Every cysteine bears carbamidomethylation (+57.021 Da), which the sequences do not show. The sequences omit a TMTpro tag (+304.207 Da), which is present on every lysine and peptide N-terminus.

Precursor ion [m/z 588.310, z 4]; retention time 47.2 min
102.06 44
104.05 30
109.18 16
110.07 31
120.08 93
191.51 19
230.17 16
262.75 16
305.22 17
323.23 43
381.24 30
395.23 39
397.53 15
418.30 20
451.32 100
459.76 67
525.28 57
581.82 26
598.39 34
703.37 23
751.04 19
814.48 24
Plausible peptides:
1. FSLHEMLNEMSEFK [99%]
Modified residues: only the fixed ones; Monoisotopic mass: 2349.1994 Da; Bond coverage: 7 of 13; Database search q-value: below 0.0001; Protein: AMP deaminase 3 (Ampd3, O08739); Organism: Mus musculus; Stretches of unproven order: F1-H4, N8-E9, M10-E12
Explained peaks:
* 451.32 = y1
* 598.39 = y2
* 395.23 = b4(2+)
* 459.76 = b5(2+)
* 525.28 = b6(2+)
* 581.82 = b7(2+)
* 703.37 = b9(2+)
* 102.06 = immonium E
* 104.05 = immonium M
* 110.07 = immonium H
* 120.08 = immonium F

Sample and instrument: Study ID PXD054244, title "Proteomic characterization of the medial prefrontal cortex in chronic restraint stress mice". Taxon: Mus musculus. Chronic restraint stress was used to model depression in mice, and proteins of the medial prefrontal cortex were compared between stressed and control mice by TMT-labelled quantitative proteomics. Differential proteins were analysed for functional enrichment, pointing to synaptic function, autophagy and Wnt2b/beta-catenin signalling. Experimental condition: material: medial prefrontal cortex. Proteins were proteolysed with trypsin. Mass spectrometer: Orbitrap Fusion Lumos.